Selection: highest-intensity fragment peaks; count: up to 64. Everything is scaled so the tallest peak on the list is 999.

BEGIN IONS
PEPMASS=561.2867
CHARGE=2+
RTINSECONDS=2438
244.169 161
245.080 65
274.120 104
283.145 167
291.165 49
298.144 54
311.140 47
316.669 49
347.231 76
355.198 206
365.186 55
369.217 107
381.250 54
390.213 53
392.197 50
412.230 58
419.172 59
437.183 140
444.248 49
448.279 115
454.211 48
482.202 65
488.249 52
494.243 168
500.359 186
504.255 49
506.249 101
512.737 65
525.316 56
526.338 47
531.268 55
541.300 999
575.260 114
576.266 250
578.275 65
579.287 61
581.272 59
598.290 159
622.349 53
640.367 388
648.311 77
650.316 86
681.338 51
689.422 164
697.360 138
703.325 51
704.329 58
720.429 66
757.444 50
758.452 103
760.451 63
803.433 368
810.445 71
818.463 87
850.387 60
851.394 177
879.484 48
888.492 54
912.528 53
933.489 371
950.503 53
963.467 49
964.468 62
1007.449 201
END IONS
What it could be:
* GNFYVPAEPK, probability 99%
Elemental formula: C53H76N12O15
Cleavages seen: 6 of 9
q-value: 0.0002
Peptide ends: one end was not made by the enzyme
Order taken from the database: G1-N2, A7-E8, P9-K10
Peaks accounted for:
mz,ion
244.17,y2
355.20,y3-H2O
444.25,y4
454.21,a4
482.20,b4
541.30,y5
581.27,b5
622.35,y6-H2O
640.37,y6
803.43,y7
933.49,y8-NH3
950.50,y8

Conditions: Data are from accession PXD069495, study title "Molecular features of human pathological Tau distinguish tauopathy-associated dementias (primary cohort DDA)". The sample material stems from Homo sapiens. Sample conditions: material: cerebral cortex; clinical group: Alzheimer disease; extract: sarkosyl-insoluble fraction. Enzymatic digestion was performed using trypsin. MS instrument: timsTOF Pro.